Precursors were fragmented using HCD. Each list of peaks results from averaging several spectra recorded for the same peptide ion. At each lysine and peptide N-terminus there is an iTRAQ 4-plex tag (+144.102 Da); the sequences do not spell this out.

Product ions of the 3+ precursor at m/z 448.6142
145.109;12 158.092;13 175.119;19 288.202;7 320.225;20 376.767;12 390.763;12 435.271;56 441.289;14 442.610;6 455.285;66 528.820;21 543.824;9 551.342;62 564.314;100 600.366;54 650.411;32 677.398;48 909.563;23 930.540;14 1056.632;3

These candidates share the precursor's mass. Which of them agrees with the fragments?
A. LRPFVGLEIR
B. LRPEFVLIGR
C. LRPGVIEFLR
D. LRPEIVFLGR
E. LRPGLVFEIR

Option C, LRPGVIEFLR. Looking at matched b and y ions, we get 6 for A, 3 for B, 12 for C, 3 for D and 8 for E.

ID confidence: 99%
Identified fragments: {"whole tag": 145.109, "y1-NH3+": 158.092, "y1+": 175.119, "y2+": 288.202, "b6++": 390.763, "y3+": 435.271, "precursor-H2O+++": 442.610, "b7++": 455.285, "b8++": 528.820, "y9++": 543.824, "b4-NH3+": 551.342, "y4+": 564.314, "b5-NH3+": 650.411, "y5+": 677.398, "b7+": 909.563, "y8+": 930.540, "b8+": 1056.632}